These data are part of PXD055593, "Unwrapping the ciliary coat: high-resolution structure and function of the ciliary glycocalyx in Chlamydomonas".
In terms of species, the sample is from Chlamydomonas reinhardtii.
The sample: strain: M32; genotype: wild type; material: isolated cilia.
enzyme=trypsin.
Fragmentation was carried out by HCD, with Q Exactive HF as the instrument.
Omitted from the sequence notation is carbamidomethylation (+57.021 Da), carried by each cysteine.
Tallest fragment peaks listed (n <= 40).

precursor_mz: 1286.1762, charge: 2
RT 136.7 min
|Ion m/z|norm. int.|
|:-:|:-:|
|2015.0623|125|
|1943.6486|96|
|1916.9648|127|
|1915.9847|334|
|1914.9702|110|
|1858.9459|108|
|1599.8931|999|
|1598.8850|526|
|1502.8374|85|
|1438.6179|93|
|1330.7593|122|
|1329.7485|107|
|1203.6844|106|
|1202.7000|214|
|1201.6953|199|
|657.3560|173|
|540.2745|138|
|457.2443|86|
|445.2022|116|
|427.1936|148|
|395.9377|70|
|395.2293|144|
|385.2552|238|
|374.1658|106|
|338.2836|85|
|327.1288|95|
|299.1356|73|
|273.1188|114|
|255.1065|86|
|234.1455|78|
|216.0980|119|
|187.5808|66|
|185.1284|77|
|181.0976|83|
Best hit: TGNTALVGGSDPATGAPYVATTALPIR
P(correct): 0.90
Modifications: none
Calculated monoisotopic mass: 2570.3340 Da
Error: +1.5 ppm
Share of listed intensity explained: 62%
Backbone bonds with an ion: 8 of 26
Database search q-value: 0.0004
Explained peaks:
y16 isotope: 1599.8931
y16: 1598.8850
y3: 385.2552
y11 isotope: 1202.7000
y11: 1201.6953
b7: 657.3560
b5-H2O: 427.1936
b6-H2O: 540.2745
y13 isotope: 1330.7593
b5: 445.2022
b3: 273.1188
y20: 1914.9702
y13: 1329.7485
b4: 374.1658
b3-H2O: 255.1065